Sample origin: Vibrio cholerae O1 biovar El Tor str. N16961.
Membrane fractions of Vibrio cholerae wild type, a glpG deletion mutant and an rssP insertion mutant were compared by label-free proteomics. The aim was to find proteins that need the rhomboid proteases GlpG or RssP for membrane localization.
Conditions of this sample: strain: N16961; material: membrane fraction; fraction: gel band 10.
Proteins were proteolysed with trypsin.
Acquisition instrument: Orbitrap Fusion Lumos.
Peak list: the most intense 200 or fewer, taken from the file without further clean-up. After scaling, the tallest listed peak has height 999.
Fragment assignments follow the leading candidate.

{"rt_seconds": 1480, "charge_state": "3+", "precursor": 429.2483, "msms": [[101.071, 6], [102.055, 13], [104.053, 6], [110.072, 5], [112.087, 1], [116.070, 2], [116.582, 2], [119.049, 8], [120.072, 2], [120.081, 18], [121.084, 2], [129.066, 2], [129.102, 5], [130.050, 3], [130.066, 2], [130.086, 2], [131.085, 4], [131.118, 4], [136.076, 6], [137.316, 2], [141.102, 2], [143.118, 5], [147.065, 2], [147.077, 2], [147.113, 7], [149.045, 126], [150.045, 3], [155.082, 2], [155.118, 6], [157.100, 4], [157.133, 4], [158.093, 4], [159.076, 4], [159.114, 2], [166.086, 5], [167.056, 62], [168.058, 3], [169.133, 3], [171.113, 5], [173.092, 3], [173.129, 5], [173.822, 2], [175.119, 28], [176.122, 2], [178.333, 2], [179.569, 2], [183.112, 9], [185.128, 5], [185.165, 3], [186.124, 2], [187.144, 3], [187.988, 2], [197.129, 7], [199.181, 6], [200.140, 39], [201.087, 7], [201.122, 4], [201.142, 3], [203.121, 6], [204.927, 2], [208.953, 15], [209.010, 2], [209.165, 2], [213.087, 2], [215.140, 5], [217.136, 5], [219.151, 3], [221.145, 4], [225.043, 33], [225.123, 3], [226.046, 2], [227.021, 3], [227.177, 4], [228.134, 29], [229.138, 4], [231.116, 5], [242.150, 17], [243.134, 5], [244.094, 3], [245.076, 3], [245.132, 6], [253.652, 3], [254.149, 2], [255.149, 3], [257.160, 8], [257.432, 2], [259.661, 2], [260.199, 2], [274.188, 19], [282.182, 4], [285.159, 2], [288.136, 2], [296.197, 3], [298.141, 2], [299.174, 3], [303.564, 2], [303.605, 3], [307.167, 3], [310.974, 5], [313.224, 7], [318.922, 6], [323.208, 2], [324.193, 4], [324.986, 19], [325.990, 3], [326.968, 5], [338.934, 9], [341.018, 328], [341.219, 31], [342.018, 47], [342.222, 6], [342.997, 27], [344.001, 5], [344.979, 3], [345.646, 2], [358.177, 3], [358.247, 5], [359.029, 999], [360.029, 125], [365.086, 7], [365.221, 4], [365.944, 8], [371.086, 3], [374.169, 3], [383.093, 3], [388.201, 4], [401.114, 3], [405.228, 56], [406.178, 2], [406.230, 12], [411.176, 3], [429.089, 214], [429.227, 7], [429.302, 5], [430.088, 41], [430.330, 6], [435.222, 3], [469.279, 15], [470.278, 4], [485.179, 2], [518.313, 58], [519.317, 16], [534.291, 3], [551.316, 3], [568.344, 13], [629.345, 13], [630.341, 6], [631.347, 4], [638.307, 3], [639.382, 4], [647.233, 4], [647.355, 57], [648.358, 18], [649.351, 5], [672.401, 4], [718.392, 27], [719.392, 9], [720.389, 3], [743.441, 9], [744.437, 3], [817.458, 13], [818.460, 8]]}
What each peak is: y1 at 175.12; y2 at 274.19; y3 at 405.23; y3++ at 203.12; y4 at 518.31; y4++ at 259.66; y5 at 647.36; y6 at 718.39; y7 at 817.46; b2 at 228.13; b3 at 341.22; b4 at 469.28; b5 at 568.34; b6 at 639.38; y1-NH3 at 158.09; y2-NH3 at 257.16; y3-NH3 at 388.20; y5-H2O at 629.35; b3-H2O at 323.21; b3-NH3 at 324.19; b5-NH3 at 551.32; a2 at 200.14; a3 at 313.22; imm. Q at 101.07; imm. E at 102.06; imm. M at 104.05; imm. R-NH3 at 112.09; y1 13C at 176.12; a2 13C at 201.14; b2 13C at 229.14; b3 13C at 342.22; y3 13C at 406.23; b4 13C at 470.28; y4 13C at 519.32; y5 13C at 648.36; y6 13C at 719.39; y6 13C2 at 720.39; y7 13C at 818.46
Proposed peptide: NLLQVAELMVR - confident
Theoretical neutral mass: 1284.7224 Da | Precursor mass error: +0.5 ppm | Share of listed intensity explained: 18% | Bonds covered: 9 of 10 | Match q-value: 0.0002 | Taxon: Vibrio cholerae